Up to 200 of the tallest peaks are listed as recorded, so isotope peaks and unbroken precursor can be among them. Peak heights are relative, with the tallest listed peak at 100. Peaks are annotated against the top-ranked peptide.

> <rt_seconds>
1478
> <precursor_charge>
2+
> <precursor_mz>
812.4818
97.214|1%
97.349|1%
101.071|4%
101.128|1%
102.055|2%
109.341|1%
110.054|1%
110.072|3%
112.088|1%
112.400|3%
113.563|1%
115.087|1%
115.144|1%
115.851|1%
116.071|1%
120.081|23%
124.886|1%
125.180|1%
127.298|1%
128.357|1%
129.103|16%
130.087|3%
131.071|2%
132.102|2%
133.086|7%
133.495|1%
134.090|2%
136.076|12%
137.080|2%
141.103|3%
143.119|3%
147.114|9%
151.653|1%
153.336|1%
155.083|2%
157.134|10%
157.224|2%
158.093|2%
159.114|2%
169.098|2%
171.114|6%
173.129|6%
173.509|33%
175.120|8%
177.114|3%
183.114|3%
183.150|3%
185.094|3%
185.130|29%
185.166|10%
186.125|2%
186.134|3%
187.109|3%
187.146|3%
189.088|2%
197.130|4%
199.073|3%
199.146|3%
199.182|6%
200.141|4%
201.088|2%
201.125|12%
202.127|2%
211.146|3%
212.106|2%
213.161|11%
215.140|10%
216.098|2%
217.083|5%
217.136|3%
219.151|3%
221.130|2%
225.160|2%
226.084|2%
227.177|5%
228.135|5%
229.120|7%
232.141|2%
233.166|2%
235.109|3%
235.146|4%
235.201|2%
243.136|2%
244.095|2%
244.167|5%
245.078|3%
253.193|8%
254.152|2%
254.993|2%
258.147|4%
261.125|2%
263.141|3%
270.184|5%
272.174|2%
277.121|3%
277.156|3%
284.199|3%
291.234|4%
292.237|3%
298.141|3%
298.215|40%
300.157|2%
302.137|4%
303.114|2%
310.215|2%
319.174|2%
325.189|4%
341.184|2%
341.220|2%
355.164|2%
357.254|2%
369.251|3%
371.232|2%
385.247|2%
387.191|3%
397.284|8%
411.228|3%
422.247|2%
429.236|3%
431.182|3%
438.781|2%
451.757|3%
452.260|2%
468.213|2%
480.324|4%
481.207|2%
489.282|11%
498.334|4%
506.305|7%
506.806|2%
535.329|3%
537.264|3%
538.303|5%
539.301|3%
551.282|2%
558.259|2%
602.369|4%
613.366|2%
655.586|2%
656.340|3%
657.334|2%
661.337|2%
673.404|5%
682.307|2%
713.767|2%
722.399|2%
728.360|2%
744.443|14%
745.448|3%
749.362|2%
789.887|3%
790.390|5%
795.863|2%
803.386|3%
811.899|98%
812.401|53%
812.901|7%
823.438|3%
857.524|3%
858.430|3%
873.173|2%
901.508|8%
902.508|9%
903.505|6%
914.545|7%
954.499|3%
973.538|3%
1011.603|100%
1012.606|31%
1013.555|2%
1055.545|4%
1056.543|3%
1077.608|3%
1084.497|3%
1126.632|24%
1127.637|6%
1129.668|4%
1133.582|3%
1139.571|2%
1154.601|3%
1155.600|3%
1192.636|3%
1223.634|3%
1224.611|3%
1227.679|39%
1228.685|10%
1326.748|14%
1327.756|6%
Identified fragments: 175.120 y1, 232.141 y2, 319.174 y3, 489.282 y5, 602.369 y6, 673.404 y7, 744.443 y8, 857.524 y9, 914.545 y10, 1011.603 y11, 506.305 y11 2+, 1126.632 y12, 1227.679 y13, 1326.748 y14, 185.130 b2, 298.215 b3, 397.284 b4, 498.334 b5, 613.366 b6, 158.093 y1-NH3, 480.324 b5-H2O, 157.134 a2, 143.119 int. GI-CO, 155.083 int. PG, 171.114 int. GI, 173.129 int. VT-CO, 183.114 int. VT-H2O, 185.166 int. IV-CO, 189.088 int. TD-CO, 199.073 int. TD-H2O, 199.182 int. LI-CO, 201.125 int. VT, 213.161 int. IV, 217.083 int. TD, 227.177 int. LI, 258.147 int. GLS, 284.199 int. IGL, 369.251 int. IAAI, 371.232 int. IGLS, 429.236 int. IVTD, 112.088 imm R-NH3, 186.134 b2 iso1, 202.127 int. VT iso1, 506.806 y11 2+ iso1, 745.448 y8 iso1, 1012.606 y11 iso1, 1127.637 y12 iso1, 1228.685 y13 iso1, 1327.756 y14 iso1
Likeliest peptide: ALIVTDPGIAAIGLSGR [secure]
Mods: none
Molecular formula: C72H126N20O22
Mass error: +8.3 ppm
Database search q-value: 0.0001
Organism: Saccharomyces cerevisiae
Measured neutral mass: 1622.949 Da

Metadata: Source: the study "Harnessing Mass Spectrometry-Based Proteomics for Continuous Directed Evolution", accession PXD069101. The sample analysed here came from Saccharomyces cerevisiae. Conditions of this sample: method: nano C18 LC, Orbitrap Fusion DDA, label-free. Protease for the digest: trypsin. Method used for fragmentation: HCD.